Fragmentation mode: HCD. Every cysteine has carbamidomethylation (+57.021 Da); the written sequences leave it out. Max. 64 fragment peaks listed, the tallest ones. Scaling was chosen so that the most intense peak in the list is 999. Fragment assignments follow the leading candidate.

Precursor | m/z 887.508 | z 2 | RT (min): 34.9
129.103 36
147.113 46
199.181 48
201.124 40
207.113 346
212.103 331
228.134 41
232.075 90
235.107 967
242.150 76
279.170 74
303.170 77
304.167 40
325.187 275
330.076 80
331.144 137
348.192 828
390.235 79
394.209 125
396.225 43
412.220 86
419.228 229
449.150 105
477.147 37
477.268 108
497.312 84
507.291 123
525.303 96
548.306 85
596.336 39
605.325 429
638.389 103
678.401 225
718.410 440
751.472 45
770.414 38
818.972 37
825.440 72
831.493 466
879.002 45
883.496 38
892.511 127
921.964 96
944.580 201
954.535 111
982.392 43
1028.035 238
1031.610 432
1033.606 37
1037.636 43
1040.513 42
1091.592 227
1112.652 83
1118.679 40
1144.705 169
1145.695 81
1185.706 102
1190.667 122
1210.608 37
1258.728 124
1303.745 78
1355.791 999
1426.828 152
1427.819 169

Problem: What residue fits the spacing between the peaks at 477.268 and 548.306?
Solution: The residue matching the gap of 71.038 is alanine (A), residue mass 71.037.

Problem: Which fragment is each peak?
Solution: 147.113 y1, 390.235 y4, 477.268 y5, 548.306 y6, 605.325 y7, 718.410 y8, 831.493 y9, 944.580 y10, 1031.610 y11, 1258.728 y13, 1355.791 y14, 678.401 y14++, 1426.828 y15, 235.107 b2, 348.192 b3, 419.228 b4, 129.103 y1-H2O, 201.124 y2-NH3, 207.113 a2, 879.002 parent-NH3++, 212.103 PN internal, 228.134 NL internal, 242.150 IGA internal, 325.187 PNL internal, 396.225 IAPN internal, 412.220 PNLS internal, 525.303 PNLSI internal, 638.389 PNLSII internal, 1427.819 y15 isotope

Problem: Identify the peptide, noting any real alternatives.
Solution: SFIAPNLSIIIGASTAAK, 99%